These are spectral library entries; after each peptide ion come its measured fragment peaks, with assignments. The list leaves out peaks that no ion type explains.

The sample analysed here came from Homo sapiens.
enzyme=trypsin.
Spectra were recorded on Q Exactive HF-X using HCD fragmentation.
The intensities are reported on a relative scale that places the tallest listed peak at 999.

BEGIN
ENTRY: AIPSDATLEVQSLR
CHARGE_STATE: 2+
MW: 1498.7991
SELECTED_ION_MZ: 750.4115
m/z (Th) | Height | assignment
157.098 | 198 | PS-CO internal
157.134 | 322 | a2
175.120 | 269 | y1
185.093 | 252 | PS internal
371.155 | 152 | PSDA internal
503.297 | 88 | y4
602.367 | 119 | y5
658.349 | 999 | y12^2
731.404 | 140 | y6
844.496 | 124 | y7
945.533 | 328 | y8
1131.589 | 343 | y10
1218.631 | 296 | y11
1315.680 | 119 | y12
END
Certainty: very high, 99%

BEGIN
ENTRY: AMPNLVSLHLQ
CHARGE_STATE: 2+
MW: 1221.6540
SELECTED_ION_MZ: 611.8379
m/z (Th) | Height | assignment
110.072 | 317 | Imm-H
175.091 | 800 | a2
203.085 | 308 | b2
260.161 | 240 | y2
397.221 | 457 | y3
510.796 | 913 | y9^2
597.338 | 999 | y5
696.404 | 666 | y6
809.484 | 436 | y7
923.531 | 545 | y8
END
Certainty: very high, 99%